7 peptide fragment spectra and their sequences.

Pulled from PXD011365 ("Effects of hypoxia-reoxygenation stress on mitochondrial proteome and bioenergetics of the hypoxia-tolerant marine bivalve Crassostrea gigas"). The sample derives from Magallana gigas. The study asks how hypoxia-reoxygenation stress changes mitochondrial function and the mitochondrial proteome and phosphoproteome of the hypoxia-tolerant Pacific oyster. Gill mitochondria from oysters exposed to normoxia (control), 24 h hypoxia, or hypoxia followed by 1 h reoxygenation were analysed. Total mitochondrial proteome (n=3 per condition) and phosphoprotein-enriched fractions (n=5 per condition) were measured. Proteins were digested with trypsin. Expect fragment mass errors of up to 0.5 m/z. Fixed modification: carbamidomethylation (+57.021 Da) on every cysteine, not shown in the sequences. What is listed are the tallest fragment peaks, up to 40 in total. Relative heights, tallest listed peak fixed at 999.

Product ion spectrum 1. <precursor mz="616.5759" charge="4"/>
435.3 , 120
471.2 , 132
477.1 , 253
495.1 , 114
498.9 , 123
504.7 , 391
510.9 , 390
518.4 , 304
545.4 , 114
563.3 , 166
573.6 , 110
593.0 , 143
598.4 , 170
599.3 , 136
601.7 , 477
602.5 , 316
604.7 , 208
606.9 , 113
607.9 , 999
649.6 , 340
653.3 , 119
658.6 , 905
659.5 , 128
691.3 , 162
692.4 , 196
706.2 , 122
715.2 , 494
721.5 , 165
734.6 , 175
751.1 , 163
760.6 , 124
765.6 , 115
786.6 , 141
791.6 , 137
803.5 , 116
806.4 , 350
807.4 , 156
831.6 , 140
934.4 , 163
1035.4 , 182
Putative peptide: QLMGIHGLIPAAIITQDQQMER
Confidence in the match: strong, 90%
Theoretical neutral mass: 2462.2774 Da; Measured neutral mass: 2462.274 Da
Matched peaks:
y_3: 435.3
y_4: 563.3
y_5: 691.3
y_6: 806.4
y_7: 934.4
y_8: 1035.4
y_8²⁺: 518.4
y_13²⁺: 751.1
b_12²⁺: 601.7
b_13²⁺: 658.6
b_14²⁺: 715.2
b_15²⁺: 765.6
b_12-H2O²⁺: 593.0
b_13-H2O²⁺: 649.6

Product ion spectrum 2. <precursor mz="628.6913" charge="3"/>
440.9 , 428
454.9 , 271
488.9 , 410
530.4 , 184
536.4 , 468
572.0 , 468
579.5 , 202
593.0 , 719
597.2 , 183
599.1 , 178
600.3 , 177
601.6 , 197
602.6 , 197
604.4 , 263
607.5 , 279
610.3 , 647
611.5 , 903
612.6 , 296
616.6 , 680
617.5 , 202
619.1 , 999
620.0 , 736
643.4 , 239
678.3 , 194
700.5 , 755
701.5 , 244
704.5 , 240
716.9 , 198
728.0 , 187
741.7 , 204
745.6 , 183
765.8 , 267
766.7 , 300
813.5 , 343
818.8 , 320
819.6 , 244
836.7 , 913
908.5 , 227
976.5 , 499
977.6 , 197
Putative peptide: VIADAKNPVYIGLQSPAK
Confidence in the match: strong, 90%
Theoretical neutral mass: 1883.0516 Da; Measured neutral mass: 1883.052 Da
Matched peaks:
y_5: 530.4
y_6: 643.4
y_7: 700.5
y_8: 813.5
y_9: 976.5
y_9²⁺: 488.9
y_16²⁺: 836.7
b_9: 908.5
b_9²⁺: 454.9
b_10²⁺: 536.4
b_11²⁺: 593.0
b_13²⁺: 678.3
y_7 13C: 701.5
y_9 13C: 977.6

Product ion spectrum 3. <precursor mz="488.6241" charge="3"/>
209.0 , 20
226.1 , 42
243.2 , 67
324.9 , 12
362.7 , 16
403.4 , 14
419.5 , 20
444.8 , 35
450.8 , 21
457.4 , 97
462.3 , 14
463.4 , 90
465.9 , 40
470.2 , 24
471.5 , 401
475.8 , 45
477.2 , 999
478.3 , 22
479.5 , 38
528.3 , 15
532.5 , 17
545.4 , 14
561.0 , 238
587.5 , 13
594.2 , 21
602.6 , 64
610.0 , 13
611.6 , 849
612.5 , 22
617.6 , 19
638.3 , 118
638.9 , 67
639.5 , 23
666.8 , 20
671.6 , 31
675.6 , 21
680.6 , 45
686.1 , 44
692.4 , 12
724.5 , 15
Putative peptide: NQTGLLLHDLVIK
Confidence in the match: very strong, 99%
Theoretical neutral mass: 1462.8508 Da; Measured neutral mass: 1462.850 Da
Matched peaks:
y_6: 724.5
y_7²⁺: 419.5
y_8²⁺: 475.8
y_10²⁺: 561.0
y_11²⁺: 611.6
y_12²⁺: 675.6
b_2-NH3: 226.1

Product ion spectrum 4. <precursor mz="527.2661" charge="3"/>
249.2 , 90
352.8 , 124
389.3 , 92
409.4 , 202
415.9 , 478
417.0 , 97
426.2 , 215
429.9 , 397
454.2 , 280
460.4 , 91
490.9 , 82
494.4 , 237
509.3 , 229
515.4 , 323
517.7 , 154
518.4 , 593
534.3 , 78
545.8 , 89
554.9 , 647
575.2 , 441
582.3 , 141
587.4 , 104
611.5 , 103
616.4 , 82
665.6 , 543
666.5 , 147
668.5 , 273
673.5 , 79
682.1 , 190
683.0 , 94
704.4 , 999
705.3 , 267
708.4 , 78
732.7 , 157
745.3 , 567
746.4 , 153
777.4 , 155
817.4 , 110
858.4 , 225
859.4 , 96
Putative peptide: EDGGIKYIEDAIEK
Confidence in the match: very strong, 99%
Theoretical neutral mass: 1578.7777 Da; Measured neutral mass: 1578.776 Da
Matched peaks:
y_3: 389.3
y_4: 460.4
y_5: 575.2
y_6: 704.4
y_6²⁺: 352.8
y_7: 817.4
y_7²⁺: 409.4
y_8²⁺: 490.9
y_9²⁺: 554.9
y_10²⁺: 611.5
y_12²⁺: 668.5
b_5-H2O: 454.2
b_6-H2O: 582.3
b_8-H2O: 858.4
b_8-H2O²⁺: 429.9
b_9-H2O²⁺: 494.4
b_11-H2O²⁺: 587.4
b_13-H2O²⁺: 708.4
y_6 13C: 705.3
b_8-H2O 13C: 859.4

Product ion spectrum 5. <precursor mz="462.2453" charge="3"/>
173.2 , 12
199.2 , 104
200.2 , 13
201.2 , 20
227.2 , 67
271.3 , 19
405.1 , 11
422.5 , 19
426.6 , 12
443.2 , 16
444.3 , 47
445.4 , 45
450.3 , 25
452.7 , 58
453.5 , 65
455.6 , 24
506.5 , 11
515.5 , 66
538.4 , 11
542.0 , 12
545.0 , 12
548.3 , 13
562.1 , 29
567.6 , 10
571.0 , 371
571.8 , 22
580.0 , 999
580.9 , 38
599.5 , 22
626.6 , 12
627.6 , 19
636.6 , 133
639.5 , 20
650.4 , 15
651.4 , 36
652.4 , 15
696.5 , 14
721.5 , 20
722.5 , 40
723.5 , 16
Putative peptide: LIEWHGTGGSLSK
Confidence in the match: strong, 90%
Theoretical neutral mass: 1383.7147 Da; Measured neutral mass: 1383.714 Da
Matched peaks:
y_10²⁺: 515.5
y_11²⁺: 580.0
y_12²⁺: 636.6
b_2: 227.2
y_11-H2O²⁺: 571.0
a_2: 199.2
a_5: 651.4

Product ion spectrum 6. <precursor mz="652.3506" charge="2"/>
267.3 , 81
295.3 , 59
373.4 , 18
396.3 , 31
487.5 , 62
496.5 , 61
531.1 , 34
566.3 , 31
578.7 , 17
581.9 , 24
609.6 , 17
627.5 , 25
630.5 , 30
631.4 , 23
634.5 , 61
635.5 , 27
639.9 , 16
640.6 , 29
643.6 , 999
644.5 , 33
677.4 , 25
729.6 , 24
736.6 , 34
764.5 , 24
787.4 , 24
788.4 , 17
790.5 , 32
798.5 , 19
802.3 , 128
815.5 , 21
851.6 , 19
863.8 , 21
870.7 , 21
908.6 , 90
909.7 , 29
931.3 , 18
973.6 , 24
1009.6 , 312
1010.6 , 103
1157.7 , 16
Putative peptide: FFTGDSYIILK
Confidence in the match: very strong, 99%
Theoretical neutral mass: 1302.6860 Da; Measured neutral mass: 1302.687 Da
Matched peaks:
y_3: 373.4
y_6: 736.6
y_7: 851.6
y_8: 908.6
y_9: 1009.6
b_2: 295.3
b_3: 396.3
b_10: 1157.7
y_9-H2O²⁺: 496.5
a_2: 267.3
a_7: 790.5
precursor-H2O²⁺: 643.6
y_8 13C: 909.7
y_9 13C: 1010.6

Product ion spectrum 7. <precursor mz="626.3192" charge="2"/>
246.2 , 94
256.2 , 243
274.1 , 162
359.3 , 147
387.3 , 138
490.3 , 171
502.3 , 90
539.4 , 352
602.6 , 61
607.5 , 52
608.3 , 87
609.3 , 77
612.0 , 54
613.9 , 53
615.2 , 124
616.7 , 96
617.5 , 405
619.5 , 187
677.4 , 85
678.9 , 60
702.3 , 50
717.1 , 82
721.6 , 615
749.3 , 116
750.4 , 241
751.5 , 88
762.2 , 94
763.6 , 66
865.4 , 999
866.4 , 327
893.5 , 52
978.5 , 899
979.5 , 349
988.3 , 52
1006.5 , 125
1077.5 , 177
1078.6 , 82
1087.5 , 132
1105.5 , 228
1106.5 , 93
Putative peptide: SSVIDMEMLVK
Confidence in the match: very strong, 99%
Theoretical neutral mass: 1250.6250 Da; Measured neutral mass: 1250.624 Da
Matched peaks:
y_3: 359.3
y_4: 490.3
y_5: 619.5
y_6: 750.4
y_7: 865.4
y_8: 978.5
y_9: 1077.5
y_9²⁺: 539.4
b_3: 274.1
b_4: 387.3
b_5: 502.3
b_7: 762.2
b_8: 893.5
b_9: 1006.5
b_10: 1105.5
b_3-H2O: 256.2
b_6-H2O: 615.2
b_9-H2O: 988.3
b_10-H2O: 1087.5
y_2 or a_3: 246.2
precursor-H2O²⁺: 617.5
y_6 13C: 751.5
y_7 13C: 866.4
y_8 13C: 979.5
y_9 13C: 1078.6
b_10 13C: 1106.5